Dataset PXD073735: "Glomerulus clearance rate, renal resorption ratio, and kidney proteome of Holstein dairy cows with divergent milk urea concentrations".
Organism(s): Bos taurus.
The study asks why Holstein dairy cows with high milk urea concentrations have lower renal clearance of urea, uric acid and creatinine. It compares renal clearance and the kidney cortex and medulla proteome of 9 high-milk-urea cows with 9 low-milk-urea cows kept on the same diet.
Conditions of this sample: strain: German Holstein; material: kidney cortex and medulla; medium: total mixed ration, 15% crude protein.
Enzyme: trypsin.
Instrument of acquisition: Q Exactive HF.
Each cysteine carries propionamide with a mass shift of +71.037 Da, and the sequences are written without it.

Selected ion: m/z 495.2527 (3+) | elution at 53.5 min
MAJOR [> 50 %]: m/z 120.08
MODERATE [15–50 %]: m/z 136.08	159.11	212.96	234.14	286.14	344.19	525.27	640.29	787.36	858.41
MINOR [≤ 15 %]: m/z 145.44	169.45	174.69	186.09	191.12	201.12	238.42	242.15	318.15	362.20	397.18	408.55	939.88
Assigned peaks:
234.14,y2
362.20,y3
525.27,y4
640.29,y5
787.36,y6
858.41,y7
242.15,b2
344.19,y3-H2O
186.09,internal QG
286.14,internal GEV
120.08,immonium F
136.08,immonium Y
What it could be: {"LQGEVVAFDYQSK": 0.99}
Modified residues: none
Elemental formula: C67H102N16O22
Mass error: +0.5 ppm
Intensity explained: 66%
Cleavages seen: 7 of 12
Protein: Protein LSM12 (LSM12, Q0VCF9)
Observed mass: 1482.736 Da
Order not shown by the fragments: L1-Q2, G3-V6, S12-K13